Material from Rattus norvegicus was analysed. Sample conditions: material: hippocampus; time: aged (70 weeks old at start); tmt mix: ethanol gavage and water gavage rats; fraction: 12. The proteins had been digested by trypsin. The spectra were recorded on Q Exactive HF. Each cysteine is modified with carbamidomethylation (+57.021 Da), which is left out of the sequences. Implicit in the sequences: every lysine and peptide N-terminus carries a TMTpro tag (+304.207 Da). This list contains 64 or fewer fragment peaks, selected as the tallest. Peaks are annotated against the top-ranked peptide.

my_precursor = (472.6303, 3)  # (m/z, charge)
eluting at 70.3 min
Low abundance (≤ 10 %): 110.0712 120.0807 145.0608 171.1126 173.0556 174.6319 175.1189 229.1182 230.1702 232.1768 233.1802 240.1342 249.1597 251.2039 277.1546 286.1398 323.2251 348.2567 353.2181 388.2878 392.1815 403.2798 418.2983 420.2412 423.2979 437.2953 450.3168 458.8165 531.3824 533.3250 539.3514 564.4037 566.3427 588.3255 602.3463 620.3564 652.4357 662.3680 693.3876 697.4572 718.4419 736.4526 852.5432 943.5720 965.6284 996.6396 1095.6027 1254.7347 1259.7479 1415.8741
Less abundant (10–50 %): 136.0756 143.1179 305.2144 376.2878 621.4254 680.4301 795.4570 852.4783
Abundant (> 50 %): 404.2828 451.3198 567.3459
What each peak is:
136.0756  imm(Y)
143.1179  internal-GL-CO
145.0608  internal-DG-CO
171.1126  internal-GL
173.0556  internal-DG
229.1182  internal-LD
249.1597  internal-YL-CO
277.1546  internal-YL
286.1398  internal-LDG
305.2144  tag ion
376.2878  a1
392.1815  internal-YLD
404.2828  b1
451.3198  y1
539.3514  a2
564.4037  y2
567.3459  b2
621.4254  y3
652.4357  a3
680.4301  b3
718.4419  y4-H2O
736.4526  y4
795.4570  b4
852.4783  b5
1415.8741  prec
Plausible peptides: {"VYLDGLK": "almost certain"}
Modifications: only the fixed ones; Precursor mass error: +0.7 ppm; Intensity explained: 83%; Protein match: Similar to UV radiation resistance associated, isoform CRA_d (Uvrag, A6I6F4); Protein positions: 133-139; Species: Rattus norvegicus; Precursor neutral mass: 1414.869 Da; Residues the ladder does not order: none